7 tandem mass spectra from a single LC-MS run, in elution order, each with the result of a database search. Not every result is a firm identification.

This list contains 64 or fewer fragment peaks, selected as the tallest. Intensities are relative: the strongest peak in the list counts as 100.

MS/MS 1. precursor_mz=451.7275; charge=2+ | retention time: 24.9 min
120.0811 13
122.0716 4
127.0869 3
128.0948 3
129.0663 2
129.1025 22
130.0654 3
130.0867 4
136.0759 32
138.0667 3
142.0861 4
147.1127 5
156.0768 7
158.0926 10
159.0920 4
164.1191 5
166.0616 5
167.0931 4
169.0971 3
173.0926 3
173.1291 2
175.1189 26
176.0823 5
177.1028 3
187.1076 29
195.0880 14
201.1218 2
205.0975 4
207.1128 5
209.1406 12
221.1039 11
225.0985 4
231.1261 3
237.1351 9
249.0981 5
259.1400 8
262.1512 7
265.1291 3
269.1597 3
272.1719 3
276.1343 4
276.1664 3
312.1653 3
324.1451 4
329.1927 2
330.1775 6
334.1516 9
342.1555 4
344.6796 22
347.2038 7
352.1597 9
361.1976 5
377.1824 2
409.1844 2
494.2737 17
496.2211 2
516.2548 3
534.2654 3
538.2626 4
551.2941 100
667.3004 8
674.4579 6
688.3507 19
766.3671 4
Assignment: DVHGFATR [secure, 99%]
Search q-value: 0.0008; Measured neutral mass: 901.440 Da
Assignments: y(1) +R at 175.12, y(2) +T at 276.17, y(3) +A at 347.20, y(4) +F at 494.27, y(5) +G at 551.29, y(6) +H at 688.35, y(6) 2+ at 344.68, b(3) +DVH at 352.16, b(4) +G at 409.18, b(4) 2+ at 205.10, y(1)-NH3 at 158.09, y(2)-NH3 at 259.14, y(3)-H2O at 329.19, y(3)-NH3 at 330.18, y(5)-NH3 at 534.27, b(3)-H2O at 334.15, a(2) at 187.11, internal HG-CO at 167.09, internal AT at 173.09, internal HG at 195.09, internal VH-CO at 209.14, internal VH at 237.14, internal GFA at 276.13, internal HGF at 342.16, internal GFAT at 377.18, immonium F at 120.08

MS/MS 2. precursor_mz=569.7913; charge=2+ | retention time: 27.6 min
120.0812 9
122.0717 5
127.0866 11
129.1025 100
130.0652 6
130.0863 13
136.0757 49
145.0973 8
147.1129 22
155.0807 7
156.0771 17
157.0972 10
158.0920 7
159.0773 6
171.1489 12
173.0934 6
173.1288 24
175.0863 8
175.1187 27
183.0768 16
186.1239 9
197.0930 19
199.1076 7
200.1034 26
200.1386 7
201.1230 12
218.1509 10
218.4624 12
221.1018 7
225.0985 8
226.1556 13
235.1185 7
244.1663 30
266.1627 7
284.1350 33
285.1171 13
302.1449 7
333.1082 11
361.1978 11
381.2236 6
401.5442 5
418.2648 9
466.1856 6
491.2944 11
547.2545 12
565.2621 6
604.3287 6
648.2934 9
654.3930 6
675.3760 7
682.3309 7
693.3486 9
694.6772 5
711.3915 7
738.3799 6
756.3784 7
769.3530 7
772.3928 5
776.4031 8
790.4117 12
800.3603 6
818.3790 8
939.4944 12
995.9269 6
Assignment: AQYTAADSLAK [secure, 99%]
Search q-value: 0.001; Measured neutral mass: 1137.568 Da
Assignments: y(1) +K at 147.11, y(2) +A at 218.15, y(4) +SL at 418.26, y(6) +AD at 604.33, y(7) +A at 675.38, y(8) +T at 776.40, y(9) +Y at 939.49, b(2) +AQ at 200.10, y(1)-H2O at 129.10, y(1)-NH3 at 130.09, y(2)-H2O at 200.14, y(2)-NH3 at 201.12, b(2)-NH3 at 183.08, immonium Y at 136.08

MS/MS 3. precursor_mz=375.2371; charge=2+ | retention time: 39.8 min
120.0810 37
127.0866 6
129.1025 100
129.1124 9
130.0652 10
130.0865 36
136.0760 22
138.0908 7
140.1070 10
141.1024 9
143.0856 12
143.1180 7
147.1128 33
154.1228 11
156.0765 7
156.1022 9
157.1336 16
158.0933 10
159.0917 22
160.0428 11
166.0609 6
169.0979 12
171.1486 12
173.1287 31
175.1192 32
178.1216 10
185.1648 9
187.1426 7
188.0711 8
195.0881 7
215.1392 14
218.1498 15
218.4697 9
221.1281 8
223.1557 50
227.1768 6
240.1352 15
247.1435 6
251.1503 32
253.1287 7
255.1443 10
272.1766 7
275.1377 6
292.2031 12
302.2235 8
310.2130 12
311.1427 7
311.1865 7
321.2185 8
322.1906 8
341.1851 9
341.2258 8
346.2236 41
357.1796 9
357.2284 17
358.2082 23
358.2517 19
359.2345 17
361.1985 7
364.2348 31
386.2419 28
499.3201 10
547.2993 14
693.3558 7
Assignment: HIIPAAK [favoured, 80%]
Measured neutral mass: 748.460 Da
Assignments: y(1) +K at 147.11, y(2) +A at 218.15, y(4) +PA at 386.24, y(5) +I at 499.32, b(2) +HI at 251.15, b(3) +I at 364.23, y(1)-H2O at 129.10, y(1)-NH3 at 130.09, b(3)-H2O at 346.22, a(2) at 223.16, internal PAA at 240.14

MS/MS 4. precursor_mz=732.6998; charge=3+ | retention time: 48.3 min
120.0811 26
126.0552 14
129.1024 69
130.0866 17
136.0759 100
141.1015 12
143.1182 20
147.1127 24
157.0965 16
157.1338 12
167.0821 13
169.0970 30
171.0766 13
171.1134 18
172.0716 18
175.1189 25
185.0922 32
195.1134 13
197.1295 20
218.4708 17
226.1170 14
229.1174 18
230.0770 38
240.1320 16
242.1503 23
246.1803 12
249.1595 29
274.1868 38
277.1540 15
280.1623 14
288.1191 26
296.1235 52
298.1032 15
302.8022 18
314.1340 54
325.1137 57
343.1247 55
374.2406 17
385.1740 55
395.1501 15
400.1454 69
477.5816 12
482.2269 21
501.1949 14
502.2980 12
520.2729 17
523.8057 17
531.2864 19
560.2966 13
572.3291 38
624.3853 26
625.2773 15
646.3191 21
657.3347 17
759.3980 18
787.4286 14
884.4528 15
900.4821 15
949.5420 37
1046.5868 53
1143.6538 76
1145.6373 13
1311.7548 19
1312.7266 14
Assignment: [Acetyl]-ADNGTPSEAPAPPPVEHLNIK [secure, 99%]
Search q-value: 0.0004; Measured neutral mass: 2195.078 Da
Assignments: y(1) +K at 147.11, y(3) +NI at 374.24, y(5) +HL at 624.39, y(8) +PVE at 949.54, y(9) +P at 1046.59, y(9) 2+ at 523.81, y(10) +P at 1143.65, y(10) 2+ at 572.33, y(12) +PA at 1311.75, b(3) +[Acetyl]-ADN at 343.12, b(4) +G at 400.15, b(5) +T at 501.19, y(1)-H2O at 129.10, y(1)-NH3 at 130.09, b(3)-H2O at 325.11, internal APA at 240.13, internal SEA at 288.12, internal PSE-H2O at 296.12, internal PSE at 314.13, internal PSEA at 385.17, internal PSEAP at 482.23, internal PPPVE at 520.27, internal PPPVEH at 657.33

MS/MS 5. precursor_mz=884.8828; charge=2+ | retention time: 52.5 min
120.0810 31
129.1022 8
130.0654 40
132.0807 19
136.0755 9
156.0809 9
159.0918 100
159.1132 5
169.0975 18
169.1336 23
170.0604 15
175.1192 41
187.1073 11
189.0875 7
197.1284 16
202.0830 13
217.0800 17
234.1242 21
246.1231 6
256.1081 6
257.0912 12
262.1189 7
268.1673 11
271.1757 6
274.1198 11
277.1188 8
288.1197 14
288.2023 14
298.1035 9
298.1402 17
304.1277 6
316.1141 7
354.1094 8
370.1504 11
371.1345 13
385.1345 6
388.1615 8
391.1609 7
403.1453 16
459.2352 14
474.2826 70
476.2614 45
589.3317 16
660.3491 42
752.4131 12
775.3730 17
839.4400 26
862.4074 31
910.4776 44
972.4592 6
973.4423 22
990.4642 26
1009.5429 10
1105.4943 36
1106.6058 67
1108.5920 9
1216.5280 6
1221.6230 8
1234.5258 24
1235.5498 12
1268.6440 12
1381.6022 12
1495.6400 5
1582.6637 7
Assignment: WSNFEDQSDADWLR [secure, 99%]
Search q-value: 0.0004; Measured neutral mass: 1767.751 Da
Assignments: y(1) +R at 175.12, y(2) +L at 288.20, y(3) +W at 474.28, y(5) +AD at 660.35, y(6) +D at 775.37, y(7) +S at 862.41, y(8) +Q at 990.46, y(9) +D at 1105.49, y(10) +E at 1234.53, y(11) +F at 1381.60, y(12) +N at 1495.64, y(13) +S at 1582.66, b(2) +WS at 274.12, b(3) +N at 388.16, y(2)-NH3 at 271.18, y(8)-H2O at 972.46, y(8)-NH3 at 973.44, y(10)-H2O at 1216.53, b(2)-H2O at 256.11, b(3)-H2O at 370.15, b(3)-NH3 at 371.13, a(2) at 246.12, internal SN at 202.08, internal NF-CO at 234.12, internal NF at 262.12, internal FE at 277.12, internal NFE at 391.16, immonium F at 120.08, immonium W at 159.09

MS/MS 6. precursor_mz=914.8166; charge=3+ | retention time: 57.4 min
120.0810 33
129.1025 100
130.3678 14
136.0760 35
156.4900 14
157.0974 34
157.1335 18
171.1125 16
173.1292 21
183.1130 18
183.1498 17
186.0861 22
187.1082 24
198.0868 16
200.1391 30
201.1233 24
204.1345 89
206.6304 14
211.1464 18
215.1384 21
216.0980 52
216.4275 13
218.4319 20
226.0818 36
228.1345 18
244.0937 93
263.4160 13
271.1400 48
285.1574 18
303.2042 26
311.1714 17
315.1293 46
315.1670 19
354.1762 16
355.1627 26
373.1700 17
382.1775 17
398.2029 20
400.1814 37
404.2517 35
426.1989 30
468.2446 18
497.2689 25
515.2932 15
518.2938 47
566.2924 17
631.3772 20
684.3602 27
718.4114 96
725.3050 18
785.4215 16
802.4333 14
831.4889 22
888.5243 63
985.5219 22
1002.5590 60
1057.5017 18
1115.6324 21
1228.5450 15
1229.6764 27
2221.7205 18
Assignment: GVNEAGDVTITNTGLANLNGISLNTVGK [secure, 99%]
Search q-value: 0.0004; Measured neutral mass: 2741.428 Da
Assignments: y(2) +GK at 204.13, y(3) +V at 303.20, y(4) +T at 404.25, y(5) +N at 518.29, y(6) +L at 631.38, y(7) +S at 718.41, y(8) +I at 831.49, y(9) +G at 888.52, y(10) +N at 1002.56, y(11) +L at 1115.63, y(12) +N at 1229.68, b(2) +GV at 157.10, b(3) +N at 271.14, b(4) +E at 400.18, b(11) at 1057.50, y(2)-NH3 at 187.11, y(10)-NH3 at 985.52, b(4)-H2O at 382.18, b(8)-NH3 at 725.31, a(2) at 129.10, internal GL at 171.11, internal VT-CO at 173.13, internal VT-H2O at 183.11, internal AN at 186.09, internal TN-H2O at 198.09, internal NL-CO at 200.14, internal VT at 201.12, internal TI at 215.14, internal TN at 216.10, internal NE-H2O at 226.08, internal NL at 228.13, internal NE at 244.09, internal LNG at 285.16, internal NEA at 315.13, internal SLN at 315.17, internal GDVT at 373.17

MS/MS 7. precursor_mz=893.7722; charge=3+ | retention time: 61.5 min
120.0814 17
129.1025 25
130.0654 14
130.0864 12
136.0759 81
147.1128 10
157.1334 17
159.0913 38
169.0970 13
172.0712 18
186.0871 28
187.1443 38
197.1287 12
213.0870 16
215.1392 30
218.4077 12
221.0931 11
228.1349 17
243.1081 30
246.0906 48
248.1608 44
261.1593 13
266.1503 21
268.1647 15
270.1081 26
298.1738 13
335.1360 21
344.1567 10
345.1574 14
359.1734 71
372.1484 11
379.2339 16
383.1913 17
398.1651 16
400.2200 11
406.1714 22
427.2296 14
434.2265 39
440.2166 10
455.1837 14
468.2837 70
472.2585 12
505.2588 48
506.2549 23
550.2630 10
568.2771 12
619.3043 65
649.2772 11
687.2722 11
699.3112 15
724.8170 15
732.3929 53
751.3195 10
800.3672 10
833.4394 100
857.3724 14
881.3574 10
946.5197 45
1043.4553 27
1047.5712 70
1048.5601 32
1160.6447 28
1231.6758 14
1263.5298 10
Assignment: IGPDGQMTGWYGNAALTLTLNAGETK [favoured, 70%]; else IGPDGQMTGWYGNAALTLTINAGETK [outside chance, 25%]
Measured neutral mass: 2678.295 Da
Assignments for the leading candidate: y(1) +K at 147.11, y(2) +T at 248.16, y(4) +GE at 434.23, y(5) +A at 505.26, y(6) +N at 619.30, y(7) +L at 732.39, y(8) +T at 833.44, y(9) +L at 946.52, y(10) +T at 1047.57, y(11) +L at 1160.64, y(12) +A at 1231.68, b(3) +IGP at 268.16, b(4) +D at 383.19, b(5) +G at 440.22, b(6) +Q at 568.28, b(7) +M at 699.31, b(8) +T at 800.37, b(9) +G at 857.37, b(10) +W at 1043.46, b(12) +YG at 1263.53, y(1)-H2O at 129.10, y(1)-NH3 at 130.09, b(6)-H2O at 550.26, internal GN at 172.07, internal GQ at 186.09, internal LT-CO at 187.14, internal LT-H2O at 197.13, internal PD at 213.09, internal LT at 215.14, internal YG at 221.09, internal LN at 228.13, internal GNA at 243.11, internal GPD at 270.11, internal YGN at 335.14, internal TGW at 345.16, internal NAGE at 372.15, internal PDGQ at 398.17, internal TLNA at 400.22, internal YGNA at 406.17, immonium Y at 136.08, immonium W at 159.09

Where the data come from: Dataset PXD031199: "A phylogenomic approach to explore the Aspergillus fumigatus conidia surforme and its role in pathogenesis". Trypsin shaving of the conidial surface of four Aspergillus species (A. fumigatus, A. fischeri, A. oerlinghausenensis, A. lentulus) in resting and swollen (4 h germinated) conidia. The aim is to find surface proteins unique to A. fumigatus. Three biological replicates per species. Conditions of this sample: material: conidial surface peptides (trypsin shaving); medium: potato dextrose agar. Cleaved with trypsin. Note that the instrument was Q Exactive HF.